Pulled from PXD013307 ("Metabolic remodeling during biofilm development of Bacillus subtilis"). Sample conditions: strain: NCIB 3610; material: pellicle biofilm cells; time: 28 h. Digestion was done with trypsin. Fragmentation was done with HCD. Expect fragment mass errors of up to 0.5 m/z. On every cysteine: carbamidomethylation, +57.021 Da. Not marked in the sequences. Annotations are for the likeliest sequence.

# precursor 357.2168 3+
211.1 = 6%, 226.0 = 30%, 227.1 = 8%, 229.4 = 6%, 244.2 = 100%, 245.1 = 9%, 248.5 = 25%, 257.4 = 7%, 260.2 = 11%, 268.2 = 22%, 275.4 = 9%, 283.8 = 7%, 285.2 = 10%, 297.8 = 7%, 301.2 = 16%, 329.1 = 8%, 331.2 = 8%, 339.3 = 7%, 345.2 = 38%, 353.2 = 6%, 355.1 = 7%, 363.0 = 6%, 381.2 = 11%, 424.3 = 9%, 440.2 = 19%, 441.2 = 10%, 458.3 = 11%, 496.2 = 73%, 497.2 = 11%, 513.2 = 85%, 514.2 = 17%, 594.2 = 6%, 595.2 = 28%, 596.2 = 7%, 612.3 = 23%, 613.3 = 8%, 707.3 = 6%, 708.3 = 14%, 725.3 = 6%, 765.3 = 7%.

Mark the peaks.
- y2 +PK, 244.2
- y3 +T, 345.2
- y4 +L, 458.3
- b2 +QR, 285.2
- b4 +LD, 513.2
- b5 +V, 612.3
- b6 +L, 725.3
- b2-17, 268.2
- b3-17, 381.2
- b5-18, 594.2
- b5-18^2, 297.8
- b6-18, 707.3
- b6-17, 708.3
- b4 iso1, 514.2
- b5 iso1, 613.3

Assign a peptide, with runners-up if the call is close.
QRLDVLTPK
Est. probability: 0.99

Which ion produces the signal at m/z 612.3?
The m/z 612.3 peak is b5, meaning the first 5 residues (QRLDV), charge 1+.

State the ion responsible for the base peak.
m/z 244.2 is labelled y2, which refers to the last 2 residues (PK), charge 1+.

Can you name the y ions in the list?
y2, y3 and y4.